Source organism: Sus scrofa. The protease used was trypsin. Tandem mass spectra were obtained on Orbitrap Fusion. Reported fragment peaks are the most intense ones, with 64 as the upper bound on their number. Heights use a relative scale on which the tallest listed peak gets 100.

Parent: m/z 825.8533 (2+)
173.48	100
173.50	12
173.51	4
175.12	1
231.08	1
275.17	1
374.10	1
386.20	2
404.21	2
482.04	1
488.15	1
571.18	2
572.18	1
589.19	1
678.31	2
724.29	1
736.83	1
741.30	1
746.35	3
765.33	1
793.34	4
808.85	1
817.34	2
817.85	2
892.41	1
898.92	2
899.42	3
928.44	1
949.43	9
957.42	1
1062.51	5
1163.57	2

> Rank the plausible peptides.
{"C(cm)PDNTLGVDC(cm)IEQK": 0.99}

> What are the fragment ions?
231.08 -> a2 | 275.17 -> y2 | 374.10 -> b3 | 386.20 -> y3-18 | 404.21 -> y3 | 488.15 -> b4 | 571.18 -> b5-18 | 589.19 -> b5 | 678.31 -> y5 | 736.83 -> y13-17^2 | 793.34 -> y6 | 817.34 -> precursor-17^2 | 817.85 -> precursor-17^2 iso1 | 892.41 -> y7 | 949.43 -> y8 | 1062.51 -> y9 | 1163.57 -> y10

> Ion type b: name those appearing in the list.
b3, b4 and b5.

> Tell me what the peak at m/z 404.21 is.
Ion: y3. m/z: 404.21. Corresponds to the last 3 residues (EQK), charge 1+.